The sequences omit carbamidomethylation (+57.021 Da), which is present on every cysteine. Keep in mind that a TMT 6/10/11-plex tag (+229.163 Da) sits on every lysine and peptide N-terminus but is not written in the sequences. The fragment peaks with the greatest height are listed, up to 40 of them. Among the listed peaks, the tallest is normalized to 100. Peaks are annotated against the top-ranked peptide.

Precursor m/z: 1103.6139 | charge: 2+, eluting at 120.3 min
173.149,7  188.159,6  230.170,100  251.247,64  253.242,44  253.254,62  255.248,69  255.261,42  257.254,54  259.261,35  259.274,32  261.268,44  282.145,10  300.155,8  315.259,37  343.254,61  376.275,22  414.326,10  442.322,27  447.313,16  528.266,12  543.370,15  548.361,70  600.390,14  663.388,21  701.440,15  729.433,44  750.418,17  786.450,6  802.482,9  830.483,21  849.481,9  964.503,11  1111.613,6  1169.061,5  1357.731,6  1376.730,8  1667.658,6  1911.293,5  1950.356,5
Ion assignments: {"whole tag": 230.170, "internal-TPT-H2O": 282.145, "internal-TPT": 300.155, "a1": 315.259, "b1": 343.254, "y1": 376.275, "a2": 414.326, "b2": 442.322, "y2": 447.313, "internal-PTTID": 528.266, "b3": 543.370, "y3": 548.361, "b4": 600.390, "y4": 663.388, "a5": 701.440, "b5": 729.433, "y5": 750.418, "a6": 802.482, "b6": 830.483, "y6": 849.481, "y7": 964.503, "b9-H2O": 1111.613, "b11": 1357.731, "y11": 1376.730}
Top hit: IVTGETPTTIDVSN(+0.98)TAK (secure)
Molecular formula: C90[13C]8H166N20[15N]2O34; Theoretical neutral mass: 2205.2146 Da; Precursor mass error: -0.6 ppm; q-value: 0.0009; Taxon: Mytilus galloprovincialis; Measured neutral mass: 2205.213 Da; Stretches of unproven order: P7-I10

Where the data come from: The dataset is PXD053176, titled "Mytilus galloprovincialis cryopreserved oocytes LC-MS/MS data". Organism of origin: Mytilus galloprovincialis. The sample: material: oocytes; multiplexed conditions: seawater control, DMSO 1.5 M, ethylene glycol 1.5 M, each cryoprotectant with flash freezing or monitored slow freezing; fraction: 3. Enzyme: trypsin. The mass spectrometer was LTQ Orbitrap Elite.